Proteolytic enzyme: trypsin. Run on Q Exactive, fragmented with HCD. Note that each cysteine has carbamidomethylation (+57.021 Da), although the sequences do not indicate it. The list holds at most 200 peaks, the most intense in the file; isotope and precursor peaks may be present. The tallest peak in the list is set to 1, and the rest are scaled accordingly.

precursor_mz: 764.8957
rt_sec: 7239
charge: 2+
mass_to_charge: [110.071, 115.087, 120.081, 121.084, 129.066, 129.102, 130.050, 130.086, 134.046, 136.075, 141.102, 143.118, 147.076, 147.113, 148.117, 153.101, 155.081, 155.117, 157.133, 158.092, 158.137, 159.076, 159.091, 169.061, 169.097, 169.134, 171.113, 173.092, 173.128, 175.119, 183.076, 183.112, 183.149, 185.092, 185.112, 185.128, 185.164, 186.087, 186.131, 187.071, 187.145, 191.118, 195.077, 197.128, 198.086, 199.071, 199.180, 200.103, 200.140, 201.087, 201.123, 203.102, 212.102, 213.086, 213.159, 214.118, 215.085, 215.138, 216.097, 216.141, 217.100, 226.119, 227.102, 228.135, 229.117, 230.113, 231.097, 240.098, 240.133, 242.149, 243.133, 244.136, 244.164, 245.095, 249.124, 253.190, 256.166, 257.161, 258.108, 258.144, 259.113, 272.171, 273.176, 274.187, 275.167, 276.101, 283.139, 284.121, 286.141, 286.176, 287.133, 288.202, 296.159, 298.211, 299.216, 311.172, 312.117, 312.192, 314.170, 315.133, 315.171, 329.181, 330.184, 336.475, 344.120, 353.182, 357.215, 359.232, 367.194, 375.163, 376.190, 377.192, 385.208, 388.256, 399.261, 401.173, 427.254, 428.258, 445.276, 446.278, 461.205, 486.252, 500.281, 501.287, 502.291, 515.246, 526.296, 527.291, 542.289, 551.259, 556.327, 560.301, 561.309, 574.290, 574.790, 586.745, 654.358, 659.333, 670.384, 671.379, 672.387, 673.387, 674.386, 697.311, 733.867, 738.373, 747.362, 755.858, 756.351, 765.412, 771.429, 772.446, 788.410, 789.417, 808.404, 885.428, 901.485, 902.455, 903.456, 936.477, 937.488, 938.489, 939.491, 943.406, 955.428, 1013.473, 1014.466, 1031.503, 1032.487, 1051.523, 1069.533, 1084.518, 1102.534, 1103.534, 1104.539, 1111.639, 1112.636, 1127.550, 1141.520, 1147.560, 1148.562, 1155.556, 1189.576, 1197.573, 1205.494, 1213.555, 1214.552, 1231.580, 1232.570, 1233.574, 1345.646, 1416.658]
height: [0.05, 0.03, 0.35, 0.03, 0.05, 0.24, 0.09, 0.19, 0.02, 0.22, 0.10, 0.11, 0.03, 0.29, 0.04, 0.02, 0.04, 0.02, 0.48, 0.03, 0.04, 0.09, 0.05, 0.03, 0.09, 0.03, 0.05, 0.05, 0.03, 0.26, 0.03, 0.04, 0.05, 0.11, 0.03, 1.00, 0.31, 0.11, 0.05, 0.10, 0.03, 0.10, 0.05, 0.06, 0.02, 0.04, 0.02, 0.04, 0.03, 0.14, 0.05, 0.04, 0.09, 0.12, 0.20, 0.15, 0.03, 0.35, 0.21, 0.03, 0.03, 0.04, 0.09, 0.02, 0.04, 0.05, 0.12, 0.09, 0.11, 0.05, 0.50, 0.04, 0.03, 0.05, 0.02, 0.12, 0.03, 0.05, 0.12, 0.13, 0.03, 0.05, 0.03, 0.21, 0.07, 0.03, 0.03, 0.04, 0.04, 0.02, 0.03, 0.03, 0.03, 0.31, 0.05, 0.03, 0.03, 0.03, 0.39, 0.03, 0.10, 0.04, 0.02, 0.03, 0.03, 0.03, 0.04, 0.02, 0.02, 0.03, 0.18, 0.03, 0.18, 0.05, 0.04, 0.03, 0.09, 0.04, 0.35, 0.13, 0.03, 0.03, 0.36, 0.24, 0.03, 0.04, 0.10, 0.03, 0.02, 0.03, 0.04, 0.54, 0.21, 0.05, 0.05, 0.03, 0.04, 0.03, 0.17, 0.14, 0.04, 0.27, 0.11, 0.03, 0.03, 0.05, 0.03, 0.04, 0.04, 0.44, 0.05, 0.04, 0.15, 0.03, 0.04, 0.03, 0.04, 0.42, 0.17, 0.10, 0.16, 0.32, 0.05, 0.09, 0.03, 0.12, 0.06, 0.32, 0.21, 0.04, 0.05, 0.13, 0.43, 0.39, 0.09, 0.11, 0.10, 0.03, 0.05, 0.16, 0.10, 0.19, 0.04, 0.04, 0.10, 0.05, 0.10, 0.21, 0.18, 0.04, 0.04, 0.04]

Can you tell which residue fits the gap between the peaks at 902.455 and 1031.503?
The difference is 129.048, which corresponds to glutamate (E), residue mass 129.043.

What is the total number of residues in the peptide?
Number of residues: 14.

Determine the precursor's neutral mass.
1527.777 Da, which is the difference m/z − 1.00728 multiplied by 2.

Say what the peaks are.
129.102 -> y1-18; 130.086 -> y1-17; 147.113 -> y1; 148.117 -> y1 13C; 157.133 -> a2; 158.137 -> a2 13C; 185.128 -> b2; 186.131 -> b2 13C; 257.161 -> y2-18; 258.144 -> y2-17; 275.167 -> y2; 286.141 -> internal-LN[+0.9840]G; 296.159 -> internal-ALE-18; 298.211 -> b3; 299.216 -> b3 13C; 314.170 -> internal-ALE; 315.171 -> internal-ALE 13C; 385.208 -> internal-ALEA; 388.256 -> y3; 399.261 -> a4; 427.254 -> b4; 428.258 -> b4 13C; 445.276 -> y4; 446.278 -> y4 13C; 560.301 -> y5; 561.309 -> y5 13C; 673.387 -> y6; 674.386 -> y6 13C; 788.410 -> y7; 789.417 -> y7 13C; 885.428 -> y8-17; 902.455 -> y8; 903.456 -> y8 13C; 1013.473 -> y9-18; 1031.503 -> y9; 1084.518 -> b10; 1102.534 -> y10; 1103.534 -> y10 13C; 1104.539 -> y10 13C2; 1141.520 -> b11; 1213.555 -> y11-18; 1214.552 -> y11-17; 1231.580 -> y11

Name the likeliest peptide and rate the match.
LALEAENDLN[+0.9840]GLQK (prob. 99%)

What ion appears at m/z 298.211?
That's b3 at m/z 298.211, in other words the first 3 residues (LAL), charge 1+.

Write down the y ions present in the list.
y1, y2, y3, y4, y5, y6, y7, y8, y9, y10 and y11.

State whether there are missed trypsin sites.
None present.

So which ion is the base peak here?
The peak at m/z 185.128 is b2: the first 2 residues (LA), charge 1+.